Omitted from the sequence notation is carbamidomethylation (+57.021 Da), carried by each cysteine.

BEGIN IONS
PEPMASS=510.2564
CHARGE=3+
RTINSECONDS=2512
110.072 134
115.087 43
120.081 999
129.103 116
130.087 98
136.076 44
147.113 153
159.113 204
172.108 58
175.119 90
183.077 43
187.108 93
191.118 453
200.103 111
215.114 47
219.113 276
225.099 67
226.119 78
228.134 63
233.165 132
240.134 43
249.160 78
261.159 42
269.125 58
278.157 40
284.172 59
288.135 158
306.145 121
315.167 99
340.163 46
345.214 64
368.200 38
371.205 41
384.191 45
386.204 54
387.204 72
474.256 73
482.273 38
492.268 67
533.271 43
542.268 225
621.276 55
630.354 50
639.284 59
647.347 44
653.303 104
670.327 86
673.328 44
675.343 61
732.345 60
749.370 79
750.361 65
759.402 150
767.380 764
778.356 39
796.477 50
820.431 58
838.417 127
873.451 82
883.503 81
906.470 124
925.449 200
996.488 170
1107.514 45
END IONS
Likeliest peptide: FASVQASAPQGNSHK (confidence 0.99)
Precursor error: +2.9 ppm | Bond coverage: 11 of 14 | Protein match: Zinc finger protein 608 (ZNF608, Q9ULD9) | Order not shown by the fragments: F1-A2, V4-Q5, G11-N12
Labelled peaks: 110.072 (H immonium), 120.081 (F immonium), 129.103 (y1-18), 130.087 (y1-17), 147.113 (y1), 159.113 (int. SV-28), 172.108 (int. QA-28), 187.108 (int. SV), 191.118 (a2), 200.103 (int. QA), 219.113 (b2), 225.099 (int. SH), 226.119 (int. PQ), 228.134 (int. VQ), 284.172 (y2), 288.135 (b3-18), 306.145 (b3), 315.167 (int. SVQ), 371.205 (y3), 384.191 (y7^2+), 386.204 (int. ASVQ), 387.204 (b4-18), 533.271 (b5), 542.268 (y5), 621.276 (int. PQGNSH), 653.303 (y6-17), 670.327 (y6), 673.328 (b7-18), 749.370 (y7-18), 767.380 (y7), 838.417 (y8), 925.449 (y9), 996.488 (y10), 1107.514 (y11-17)

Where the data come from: The sample is from Homo sapiens. Conditions of this sample: strain: HEK293T; material: cells; method: Q Exactive, data-dependent MS/MS. Proteolytic enzyme: trypsin. Acquired with HCD fragmentation.